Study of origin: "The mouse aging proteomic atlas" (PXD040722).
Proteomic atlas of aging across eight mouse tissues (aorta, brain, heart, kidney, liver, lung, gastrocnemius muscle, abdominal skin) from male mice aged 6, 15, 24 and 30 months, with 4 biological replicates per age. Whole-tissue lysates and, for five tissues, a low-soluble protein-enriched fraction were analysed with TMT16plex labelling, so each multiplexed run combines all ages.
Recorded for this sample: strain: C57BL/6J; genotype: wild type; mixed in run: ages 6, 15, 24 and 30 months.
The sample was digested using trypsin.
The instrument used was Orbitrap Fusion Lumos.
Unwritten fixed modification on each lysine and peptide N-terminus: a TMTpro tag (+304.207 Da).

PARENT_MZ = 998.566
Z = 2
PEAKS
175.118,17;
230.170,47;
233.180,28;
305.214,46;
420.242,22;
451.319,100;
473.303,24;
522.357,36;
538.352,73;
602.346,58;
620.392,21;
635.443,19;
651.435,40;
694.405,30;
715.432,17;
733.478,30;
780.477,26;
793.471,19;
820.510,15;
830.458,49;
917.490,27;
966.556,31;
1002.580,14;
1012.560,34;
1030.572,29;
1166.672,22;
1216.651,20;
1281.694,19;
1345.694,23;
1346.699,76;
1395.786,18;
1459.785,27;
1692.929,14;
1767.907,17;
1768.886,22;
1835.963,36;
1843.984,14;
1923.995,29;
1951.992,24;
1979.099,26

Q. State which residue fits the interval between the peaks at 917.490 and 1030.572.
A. Here the gap is 113.082, a match for leucine or isoleucine (L/I) with its residue mass of 113.084.

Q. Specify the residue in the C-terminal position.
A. K (lysine).

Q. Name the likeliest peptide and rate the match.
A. PAEIDSLWEISK - almost certain, 99%

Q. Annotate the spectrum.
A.
* 305.214 = whole tag
* 451.319 = y1
* 473.303 = b2
* 538.352 = y2
* 602.346 = b3
* 651.435 = y3
* 715.432 = b4
* 780.477 = y4
* 830.458 = b5
* 917.490 = b6
* 966.556 = y5
* 1002.580 = a7
* 1012.560 = b7-H2O
* 1030.572 = b7
* 1166.672 = y7
* 1216.651 = b8
* 1281.694 = y8
* 1345.694 = b9

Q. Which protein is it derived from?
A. NADH dehydrogenase [ubiquinone] flavoprotein 1, mitochondrial (Ndufv1, Q91YT0), residues 406 to 417.

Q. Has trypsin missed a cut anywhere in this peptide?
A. No, none.

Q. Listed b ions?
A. b2, b3, b4, b5, b6, b7, b8 and b9.